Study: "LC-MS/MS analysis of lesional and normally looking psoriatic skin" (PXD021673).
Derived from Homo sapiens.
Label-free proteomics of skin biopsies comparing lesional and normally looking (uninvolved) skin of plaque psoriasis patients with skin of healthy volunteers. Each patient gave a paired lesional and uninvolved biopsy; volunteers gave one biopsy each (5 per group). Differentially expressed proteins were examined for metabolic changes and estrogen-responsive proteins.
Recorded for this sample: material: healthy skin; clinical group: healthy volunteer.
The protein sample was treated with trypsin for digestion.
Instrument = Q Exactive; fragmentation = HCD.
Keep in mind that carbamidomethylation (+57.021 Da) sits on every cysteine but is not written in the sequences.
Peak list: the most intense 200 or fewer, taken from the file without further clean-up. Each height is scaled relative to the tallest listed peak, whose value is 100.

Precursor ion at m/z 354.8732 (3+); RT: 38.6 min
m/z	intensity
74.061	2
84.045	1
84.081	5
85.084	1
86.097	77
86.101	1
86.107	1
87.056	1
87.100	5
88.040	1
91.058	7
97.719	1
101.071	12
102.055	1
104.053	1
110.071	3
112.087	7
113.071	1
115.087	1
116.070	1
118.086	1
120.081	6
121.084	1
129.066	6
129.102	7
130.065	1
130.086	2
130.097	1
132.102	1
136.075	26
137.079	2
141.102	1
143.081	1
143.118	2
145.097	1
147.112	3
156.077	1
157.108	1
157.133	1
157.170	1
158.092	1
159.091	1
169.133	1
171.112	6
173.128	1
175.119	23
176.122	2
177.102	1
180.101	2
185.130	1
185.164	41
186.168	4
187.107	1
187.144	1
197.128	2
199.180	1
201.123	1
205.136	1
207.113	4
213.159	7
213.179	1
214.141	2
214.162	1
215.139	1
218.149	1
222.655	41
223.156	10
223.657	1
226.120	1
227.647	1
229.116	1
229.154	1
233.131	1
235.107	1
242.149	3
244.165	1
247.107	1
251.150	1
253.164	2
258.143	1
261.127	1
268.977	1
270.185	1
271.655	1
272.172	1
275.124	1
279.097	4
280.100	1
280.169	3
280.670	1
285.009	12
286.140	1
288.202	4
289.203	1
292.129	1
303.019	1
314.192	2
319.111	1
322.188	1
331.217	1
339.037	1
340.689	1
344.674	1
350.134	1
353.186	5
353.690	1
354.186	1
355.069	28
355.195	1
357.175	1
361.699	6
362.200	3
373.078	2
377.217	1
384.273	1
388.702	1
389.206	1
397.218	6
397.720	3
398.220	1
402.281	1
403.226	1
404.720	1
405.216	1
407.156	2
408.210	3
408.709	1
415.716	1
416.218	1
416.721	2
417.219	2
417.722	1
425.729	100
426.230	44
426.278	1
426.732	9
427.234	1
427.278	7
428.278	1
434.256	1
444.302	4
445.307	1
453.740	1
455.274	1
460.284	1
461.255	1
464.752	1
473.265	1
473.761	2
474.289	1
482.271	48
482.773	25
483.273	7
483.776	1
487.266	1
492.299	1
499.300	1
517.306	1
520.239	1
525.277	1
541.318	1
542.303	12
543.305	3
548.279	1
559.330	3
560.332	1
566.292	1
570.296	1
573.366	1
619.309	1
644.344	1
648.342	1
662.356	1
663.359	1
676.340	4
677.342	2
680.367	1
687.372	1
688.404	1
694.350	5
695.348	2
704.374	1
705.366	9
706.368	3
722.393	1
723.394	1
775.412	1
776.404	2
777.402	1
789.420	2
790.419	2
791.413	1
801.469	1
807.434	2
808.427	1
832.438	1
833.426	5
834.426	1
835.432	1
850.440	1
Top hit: VLGAYDLRR - very strong
Mods: none
Chemical formula: C47H79N15O13
Theoretical neutral mass: 1061.5982 Da
Error: -0.4 ppm
Explained intensity: 77%
Backbone bonds with an ion: 8 of 8
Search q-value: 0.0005
From protein: Azurocidin (AZU1, P20160)
Protein positions: 80-88
Taxon: Homo sapiens
Precursor neutral mass: 1061.598 Da
Order not shown by the fragments: none
Ion assignments: 175.119 -> y1+ +R, 331.217 -> y2+ +R, 444.302 -> y3+ +L, 222.655 -> y3++, 559.330 -> y4+ +D, 280.169 -> y4++, 722.393 -> y5+ +Y, 361.699 -> y5++, 397.218 -> y6++ +A, 425.729 -> y7++ +G, 482.271 -> y8++ +L, 213.159 -> b2+ +VL, 619.309 -> b6+, 157.108 -> y1-H2O+, 158.092 -> y1-NH3+, 314.192 -> y2-NH3+, 427.278 -> y3-NH3+, 214.141 -> y3-NH3++, 541.318 -> y4-H2O+, 542.303 -> y4-NH3+, 271.655 -> y4-NH3++, 705.366 -> y5-NH3+, 353.186 -> y5-NH3++, 775.412 -> y6-H2O+, 776.404 -> y6-NH3+, 388.702 -> y6-NH3++, 832.438 -> y7-H2O+, 833.426 -> y7-NH3+, 416.721 -> y7-H2O++, 417.219 -> y7-NH3++, 473.265 -> y8-H2O++, 473.761 -> y8-NH3++, 185.164 -> a2+, 101.071 -> internal GA-CO, 129.066 -> internal GA, 143.118 -> internal LG-CO, 171.112 -> internal LG, 201.123 -> internal DL-CO, 207.113 -> internal AY-CO, 229.116 -> internal DL, 235.107 -> internal AY, 242.149 -> internal LGA, 279.097 -> internal YD, 292.129 -> internal GAY, 350.134 -> internal AYD, 407.156 -> internal GAYD, 548.279 -> internal YDLR, 86.097 -> imm. L/I, 88.040 -> imm. D, 112.087 -> imm. R-NH3, 136.075 -> imm. Y, 137.079 -> imm. Y isotope, 176.122 -> y1+ isotope, 186.168 -> a2+ isotope, 214.162 -> b2+ isotope, 223.156 -> y3++ isotope, 223.657 -> y3++ 2nd isotope, 280.100 -> internal YD isotope, 280.670 -> y4++ isotope, 353.690 -> y5-NH3++ isotope, 362.200 -> y5++ isotope, 389.206 -> y6-NH3++ isotope, 397.720 -> y6++ isotope, 398.220 -> y6++ 2nd isotope, 417.722 -> y7-NH3++ isotope, 426.230 -> y7++ isotope, 426.732 -> y7++ 2nd isotope, 427.234 -> y7++ 3rd isotope, 428.278 -> y3-NH3+ isotope, 445.307 -> y3+ isotope, 482.773 -> y8++ isotope, 483.273 -> y8++ 2nd isotope, 483.776 -> y8++ 3rd isotope, 543.305 -> y4-NH3+ isotope, 560.332 -> y4+ isotope, 706.368 -> y5-NH3+ isotope, 723.394 -> y5+ isotope, 777.402 -> y6-NH3+ isotope, 834.426 -> y7-NH3+ isotope, 835.432 -> y7-NH3+ 2nd isotope